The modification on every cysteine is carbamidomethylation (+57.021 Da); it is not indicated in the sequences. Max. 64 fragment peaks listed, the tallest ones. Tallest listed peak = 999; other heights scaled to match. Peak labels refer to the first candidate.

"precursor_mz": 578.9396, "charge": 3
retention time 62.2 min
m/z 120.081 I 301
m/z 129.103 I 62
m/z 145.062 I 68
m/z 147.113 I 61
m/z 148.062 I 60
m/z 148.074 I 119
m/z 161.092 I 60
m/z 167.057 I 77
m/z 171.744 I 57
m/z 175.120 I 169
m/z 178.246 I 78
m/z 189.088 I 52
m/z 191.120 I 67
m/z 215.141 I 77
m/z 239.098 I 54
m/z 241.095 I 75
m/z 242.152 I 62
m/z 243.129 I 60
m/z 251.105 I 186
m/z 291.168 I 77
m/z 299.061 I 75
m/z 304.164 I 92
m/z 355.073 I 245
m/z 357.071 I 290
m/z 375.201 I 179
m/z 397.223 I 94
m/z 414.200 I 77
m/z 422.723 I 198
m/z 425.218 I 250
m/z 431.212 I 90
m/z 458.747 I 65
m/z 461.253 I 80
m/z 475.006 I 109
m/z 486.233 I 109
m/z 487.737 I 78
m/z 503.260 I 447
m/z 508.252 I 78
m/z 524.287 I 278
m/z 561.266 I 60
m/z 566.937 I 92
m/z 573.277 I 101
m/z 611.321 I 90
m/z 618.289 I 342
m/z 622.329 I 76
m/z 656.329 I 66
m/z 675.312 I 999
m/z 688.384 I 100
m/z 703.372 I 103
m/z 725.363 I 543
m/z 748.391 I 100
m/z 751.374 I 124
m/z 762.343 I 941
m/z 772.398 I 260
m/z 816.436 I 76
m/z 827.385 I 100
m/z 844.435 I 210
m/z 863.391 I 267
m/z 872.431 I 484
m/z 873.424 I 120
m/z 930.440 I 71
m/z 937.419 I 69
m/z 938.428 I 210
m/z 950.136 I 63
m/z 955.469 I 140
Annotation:
mz,ion
175.120,y1 +R
304.164,y2 +E
375.201,y3 +A
503.260,y4 +Q
618.289,y5 +D
675.312,y6 +G
762.343,y7 +S
863.391,y8 +T
425.218,b4
524.287,b5 +V
611.321,b6 +S
725.363,b8 +GG
872.431,b9 +F
486.233,y4-NH3
243.129,y4-H2O 2+
955.469,b10-H2O
397.223,a4
844.435,a9
145.062,internal-SG
161.092,internal-TS-CO
189.088,internal-TS
120.081,immonium F
Sequences that fit:
1. SSIHVSGGFTSGDQAER, 99%
Mods: none
Molecular formula: C71H111N23O28
Theoretical neutral mass: 1733.7969 Da
Precursor mass error: +0.0 ppm
Bonds covered: 12 of 16
Protein match: Protein irg-7 (irg-7, A0A131MBU3)
Residues: 210-226
Species: Caenorhabditis elegans
Observed mass: 1733.797 Da

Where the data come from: Species: Caenorhabditis elegans. Peptides were generated by digestion with trypsin. Acquisition details: instrument Orbitrap Fusion Lumos, fragmentation HCD.